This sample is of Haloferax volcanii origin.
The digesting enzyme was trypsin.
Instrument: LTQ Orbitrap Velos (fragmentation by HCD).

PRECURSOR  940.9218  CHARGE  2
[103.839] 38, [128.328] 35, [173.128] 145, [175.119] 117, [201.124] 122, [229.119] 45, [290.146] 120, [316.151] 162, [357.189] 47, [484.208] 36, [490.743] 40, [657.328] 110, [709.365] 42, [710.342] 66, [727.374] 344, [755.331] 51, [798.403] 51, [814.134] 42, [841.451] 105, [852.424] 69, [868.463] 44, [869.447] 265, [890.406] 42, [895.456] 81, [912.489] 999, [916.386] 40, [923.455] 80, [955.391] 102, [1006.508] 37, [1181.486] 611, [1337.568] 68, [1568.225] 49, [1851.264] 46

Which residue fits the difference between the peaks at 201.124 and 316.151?
Spacing 115.027 -> aspartate (D), residue mass 115.027.

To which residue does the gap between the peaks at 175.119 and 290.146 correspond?
Measured gap 115.027 versus residue mass 115.027: a match to aspartate (D).

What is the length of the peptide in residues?
It contains 17 residues.

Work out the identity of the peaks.
175.119,y1
290.146,y2
955.391,y8
1181.486,y10
1337.568,y12
890.406,y16^2
201.124,b2
316.151,b3
173.128,a2

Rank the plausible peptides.
TVDLDGVPEGYQAMDDR 0.99

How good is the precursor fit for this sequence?
Calculation gives m/z 940.9202, hence an error of +1.7 ppm.

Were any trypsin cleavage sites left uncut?
No site was missed.

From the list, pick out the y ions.
y1, y2, y8, y10, y12 and y16.

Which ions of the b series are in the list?
b2 and b3.